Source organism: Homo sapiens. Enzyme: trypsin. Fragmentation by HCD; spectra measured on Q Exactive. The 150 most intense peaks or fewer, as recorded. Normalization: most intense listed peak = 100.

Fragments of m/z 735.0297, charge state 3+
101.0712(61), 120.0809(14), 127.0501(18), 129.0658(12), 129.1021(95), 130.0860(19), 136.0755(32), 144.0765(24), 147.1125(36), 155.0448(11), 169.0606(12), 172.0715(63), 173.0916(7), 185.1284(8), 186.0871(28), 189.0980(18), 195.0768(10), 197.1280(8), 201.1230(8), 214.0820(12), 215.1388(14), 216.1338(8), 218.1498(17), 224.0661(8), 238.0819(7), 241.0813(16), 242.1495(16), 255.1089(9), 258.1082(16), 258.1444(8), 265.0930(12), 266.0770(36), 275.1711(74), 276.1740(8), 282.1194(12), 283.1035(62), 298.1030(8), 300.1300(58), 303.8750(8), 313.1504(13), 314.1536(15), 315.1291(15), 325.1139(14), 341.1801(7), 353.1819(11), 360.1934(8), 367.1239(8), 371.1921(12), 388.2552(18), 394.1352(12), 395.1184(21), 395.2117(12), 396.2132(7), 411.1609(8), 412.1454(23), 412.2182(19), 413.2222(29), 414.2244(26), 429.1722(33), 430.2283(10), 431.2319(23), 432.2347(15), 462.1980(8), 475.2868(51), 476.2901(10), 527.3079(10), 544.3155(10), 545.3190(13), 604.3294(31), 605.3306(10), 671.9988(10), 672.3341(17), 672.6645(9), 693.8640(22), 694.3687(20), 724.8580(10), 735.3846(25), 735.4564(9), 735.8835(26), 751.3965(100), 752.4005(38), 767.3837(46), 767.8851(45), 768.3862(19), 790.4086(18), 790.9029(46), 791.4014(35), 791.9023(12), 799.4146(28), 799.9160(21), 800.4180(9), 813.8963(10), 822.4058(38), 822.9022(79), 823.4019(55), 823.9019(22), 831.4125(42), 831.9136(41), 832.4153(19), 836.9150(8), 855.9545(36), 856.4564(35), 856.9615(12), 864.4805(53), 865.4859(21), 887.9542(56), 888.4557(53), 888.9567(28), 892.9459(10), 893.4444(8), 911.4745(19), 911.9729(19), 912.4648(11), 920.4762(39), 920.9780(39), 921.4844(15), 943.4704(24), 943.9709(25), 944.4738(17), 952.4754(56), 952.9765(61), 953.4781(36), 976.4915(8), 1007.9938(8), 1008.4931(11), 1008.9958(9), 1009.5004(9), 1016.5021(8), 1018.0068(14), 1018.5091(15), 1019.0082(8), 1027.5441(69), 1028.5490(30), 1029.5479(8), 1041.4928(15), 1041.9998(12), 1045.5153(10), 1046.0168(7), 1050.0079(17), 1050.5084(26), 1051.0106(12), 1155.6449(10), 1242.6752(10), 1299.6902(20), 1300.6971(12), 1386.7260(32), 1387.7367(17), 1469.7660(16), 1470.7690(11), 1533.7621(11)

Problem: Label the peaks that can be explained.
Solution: 101.0712 (imm Q) | 120.0809 (imm F) | 129.0658 (int(GA)) | 129.1021 (y1-H2O) | 130.0860 (y1-NH3) | 136.0755 (imm Y) | 144.0765 (a2) | 147.1125 (y1) | 155.0448 (b2-NH3) | 172.0715 (b2) | 186.0871 (int(GQ)) | 201.1230 (y2-NH3) | 216.1338 (int(SK)) | 218.1498 (y2) | 242.1495 (int(IQ)) | 258.1082 (int(QE)) | 258.1444 (y3-NH3) | 275.1711 (y3) | 276.1740 (y3 M+1) | 282.1194 (b3-H2O) | 283.1035 (b3-NH3) | 300.1300 (b3) | 315.1291 (int(GQE)) | 353.1819 (int(QEI-H2O)) | 371.1921 (int(QEI)) | 388.2552 (y4) | 411.1609 (b4-H2O) | 412.1454 (b4-NH3) | 429.1722 (b4) | 475.2868 (y5) | 476.2901 (y5 M+1) | 604.3294 (y6) | 605.3306 (y6 M+1) | 693.8640 (y13++) | 694.3687 (y13++ M+1) | 735.3846 (y14-CH4SO++) | 735.8835 (y14-CH4SO++ M+1) | 751.3965 (y7) | 752.4005 (y7 M+1) | 767.3837 (y14++) | 767.8851 (y14++ M+1) | 768.3862 (y14++ M+2) | 799.4146 (y15-CH4SO++) | 799.9160 (y15-CH4SO++ M+1) | 800.4180 (y15-CH4SO++ M+2) | 822.4058 (y15-H2O++) | 822.9022 (y15-NH3++) | 823.4019 (y15-NH3++ M+1) | 823.9019 (y15-NH3++ M+2) | 831.4125 (y15++) | 831.9136 (y15++ M+1) | 832.4153 (y15++ M+2) | 855.9545 (y16-CH4SO++) | 856.4564 (y16-CH4SO++ M+1) | 856.9615 (y16-CH4SO++ M+2) | 864.4805 (y8) | 865.4859 (y8 M+1) | 887.9542 (y16++) | 888.4557 (y16++ M+1) | 888.9567 (y16++ M+2) | 920.4762 (y17-CH4SO++) | 920.9780 (y17-CH4SO++ M+1) | 921.4844 (y17-CH4SO++ M+2) | 943.4704 (y17-H2O++) | 943.9709 (y17-H2O++ M+1) | 944.4738 (y17-H2O++ M+2) | 952.4754 (y17++) | 952.9765 (y17++ M+1) | 953.4781 (y17++ M+2) | 1007.9938 (y18-NH3++) | 1008.4931 (y18-NH3++ M+1) | 1008.9958 (y18-NH3++ M+2) | 1009.5004 (y18-NH3++ M+3) | 1016.5021 (y18++) | 1027.5441 (y9) | 1028.5490 (y9 M+1) | 1029.5479 (y9 M+2) | 1155.6449 (y10) | 1242.6752 (y11) | 1299.6902 (y12) | 1300.6971 (y12 M+1) | 1386.7260 (y13) | 1387.7367 (y13 M+1) | 1469.7660 (y14-CH4SO) | 1470.7690 (y14-CH4SO M+1) | 1533.7621 (y14)

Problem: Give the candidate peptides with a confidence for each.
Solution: NGQEIQM[Oxidation]SGSKYIFESIGAK (99%)

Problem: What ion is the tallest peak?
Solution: The peak at m/z 751.3965 is assigned to y7, which represents the last 7 residues (FESIGAK), charge 1+.

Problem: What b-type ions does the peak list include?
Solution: b2, b3 and b4.

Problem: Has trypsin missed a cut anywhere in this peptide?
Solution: Cleavage was missed after K11, for a total of 1.

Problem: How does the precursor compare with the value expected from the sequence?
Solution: The theoretical m/z is 735.0282, which gives an error of +2.1 ppm.